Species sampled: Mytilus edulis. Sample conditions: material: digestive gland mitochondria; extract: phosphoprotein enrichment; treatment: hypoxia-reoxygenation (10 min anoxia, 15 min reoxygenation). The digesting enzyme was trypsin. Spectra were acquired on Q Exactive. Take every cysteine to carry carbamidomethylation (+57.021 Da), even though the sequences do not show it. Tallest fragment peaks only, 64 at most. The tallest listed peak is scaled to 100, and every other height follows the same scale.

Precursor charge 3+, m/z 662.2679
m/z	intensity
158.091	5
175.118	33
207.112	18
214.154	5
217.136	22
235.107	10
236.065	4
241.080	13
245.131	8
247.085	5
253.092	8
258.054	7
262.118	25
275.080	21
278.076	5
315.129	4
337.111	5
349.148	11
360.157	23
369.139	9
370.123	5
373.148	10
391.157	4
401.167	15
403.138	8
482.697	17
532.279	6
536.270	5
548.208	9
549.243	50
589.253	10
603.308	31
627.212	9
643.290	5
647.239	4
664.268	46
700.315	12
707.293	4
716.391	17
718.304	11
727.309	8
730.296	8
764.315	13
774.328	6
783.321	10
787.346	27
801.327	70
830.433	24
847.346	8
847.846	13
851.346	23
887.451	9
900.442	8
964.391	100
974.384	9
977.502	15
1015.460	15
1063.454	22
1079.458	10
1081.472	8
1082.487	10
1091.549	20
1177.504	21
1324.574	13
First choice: NCQEEFNVYHDCVDR, probability 0.99
Mods: only the fixed ones
Precursor mass error: -1.1 ppm
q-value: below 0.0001
Residues whose order the peaks leave open: N1-C2, C12-D14
Fragment annotation: y7 = 964.391, y6 = 801.327, y4 = 549.243, y5 = 664.268, y1 = 175.118, internal FN = 262.118, y8 = 1063.454, y9 = 1177.504, b2 = 275.080, y7 2+ = 482.697, y6 2+ = 401.167, y13-NH3 2+ isotope = 847.846, y10 = 1324.574, y11-H2O 2+ = 718.304, y6-H2O = 783.321, y9 2+ = 589.253, internal EFN-H2O = 373.148, y11 2+ = 727.309, y13-NH3 2+ = 847.346, internal HD = 253.092, b3 = 403.138, b2-NH3 = 258.054, a2 = 247.085, y1-NH3 = 158.091, y5-NH3 = 647.239, internal EFN = 391.157